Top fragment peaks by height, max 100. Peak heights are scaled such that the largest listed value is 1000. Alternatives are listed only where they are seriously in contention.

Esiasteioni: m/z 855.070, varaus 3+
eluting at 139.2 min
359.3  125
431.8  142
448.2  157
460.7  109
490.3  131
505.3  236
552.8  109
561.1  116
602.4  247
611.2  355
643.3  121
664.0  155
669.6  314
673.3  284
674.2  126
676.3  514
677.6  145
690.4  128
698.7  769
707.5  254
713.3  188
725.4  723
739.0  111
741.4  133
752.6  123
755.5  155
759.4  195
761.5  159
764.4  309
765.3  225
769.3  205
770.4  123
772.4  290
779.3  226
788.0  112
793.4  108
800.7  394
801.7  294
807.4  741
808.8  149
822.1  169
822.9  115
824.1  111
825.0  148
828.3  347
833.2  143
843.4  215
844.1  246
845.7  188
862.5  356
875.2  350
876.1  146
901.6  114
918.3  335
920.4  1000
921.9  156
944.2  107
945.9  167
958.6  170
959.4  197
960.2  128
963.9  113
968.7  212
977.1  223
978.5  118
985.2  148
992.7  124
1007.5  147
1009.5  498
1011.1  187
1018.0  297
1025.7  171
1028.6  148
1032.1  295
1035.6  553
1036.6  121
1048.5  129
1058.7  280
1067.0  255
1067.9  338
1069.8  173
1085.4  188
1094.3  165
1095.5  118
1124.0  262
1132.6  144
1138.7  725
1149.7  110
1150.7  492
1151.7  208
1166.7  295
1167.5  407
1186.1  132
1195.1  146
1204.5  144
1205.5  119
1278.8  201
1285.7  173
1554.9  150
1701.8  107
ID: [TMT6plex]-FLGEMIDDQFEFHNYC[Carbamidomethyl]LR - secure, 99%
Modifications: a TMT 6/10/11-plex tag on the N-terminus and carbamidomethylation on C16
Formula: C113[13C]4H168N27[15N]O33S2
Protein match: N-terminal acetyltransferase A complex auxiliary subunit NAA15 (PAPYR_9584, A0ABQ8UAQ7)
Taxon: Paratrimastix pyriformis
Order not shown by the fragments: G3-E4, I6-D7, C16-L17
Annotated peaks: y6^2 (431.8); y3 (448.2); b2 (490.3); y4 (611.2); y9^2 (643.3); b4 (676.3); y10^2 (707.5); b10^2 (713.3); y5 (725.4); b5 (807.4); y6 (862.5); b13^2 or b6 (920.4); b14^2 (977.1); y7 (1009.5); b7 (1035.6); b7 isotope (1036.6); b15^2 (1058.7); y17^2 (1094.3); b8-H2O (1132.6); y8 or b16^2 (1138.7); b8 (1150.7); b8 isotope (1151.7); b17^2 (1195.1); b9 (1278.8); y9 (1285.7); b11 (1554.9); b12 (1701.8)

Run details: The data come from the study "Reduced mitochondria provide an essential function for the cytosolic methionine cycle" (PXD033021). Sample: Paratrimastix pyriformis. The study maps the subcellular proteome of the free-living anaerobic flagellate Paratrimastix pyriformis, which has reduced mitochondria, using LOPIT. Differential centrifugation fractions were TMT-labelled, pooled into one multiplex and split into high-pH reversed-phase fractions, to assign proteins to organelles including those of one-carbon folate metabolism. Conditions of this sample: material: cells; tmt channels: differential centrifugation subcellular fractions (LOPIT). The digest was prepared with trypsin. Instrument: Orbitrap Fusion; fragmentation: CID. Fragment tolerance: 0.5 m/z.